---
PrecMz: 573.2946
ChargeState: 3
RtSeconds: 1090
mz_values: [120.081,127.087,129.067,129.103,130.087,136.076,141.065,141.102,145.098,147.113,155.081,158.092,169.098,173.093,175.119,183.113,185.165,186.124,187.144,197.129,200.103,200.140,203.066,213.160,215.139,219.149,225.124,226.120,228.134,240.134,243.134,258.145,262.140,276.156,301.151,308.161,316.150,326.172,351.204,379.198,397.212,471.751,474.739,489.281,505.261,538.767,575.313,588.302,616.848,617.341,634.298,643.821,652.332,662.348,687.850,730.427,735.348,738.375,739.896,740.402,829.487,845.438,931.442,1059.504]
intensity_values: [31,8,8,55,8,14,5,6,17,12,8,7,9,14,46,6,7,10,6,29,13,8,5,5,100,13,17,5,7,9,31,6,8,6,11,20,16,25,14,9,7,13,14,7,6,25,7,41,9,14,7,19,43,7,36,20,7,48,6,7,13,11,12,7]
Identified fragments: 175.119: y1+ +R, 505.261: y4+ +QMA, 634.298: y5+ +E, 474.739: y8++ +SAR, 538.767: y9++ +Q, 588.302: y10++ +V, 652.332: y11++ +Q, 687.850: y12++ +A, 738.375: y13++ +T, 243.134: b2+ +EL, 158.092: y1-NH3+, 931.442: y8-NH3+, 1059.504: y9-NH3+, 643.821: y11-NH3++, 225.124: b2-H2O+, 326.172: b3-H2O+, 397.212: b4-H2O+, 215.139: a2+, 145.098: TA-CO internal, 155.081: TA-H2O internal, 173.093: TA internal, 200.103: AQ internal, 200.140: QV-CO internal, 228.134: QV internal, 301.151: TAQ internal
Candidates:
- ELTAQVQSAREQMAR | confident, 99%
Mods: none
Calculated mass: 1716.8577 Da
Error: +2.5 ppm
Protein's organism: Nitrospira moscoviensis

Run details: Sample source (organism): Nitrospira moscoviensis. The sample: strain: M-1; genome: NZ_CP011801.1; material: cells; medium: NOB mineral salts medium with nitrite; setting: membrane bioreactor, steady state; extract: membrane protein fraction (DDM solubilised). The sample was digested using trypsin. Instrument | Q Exactive.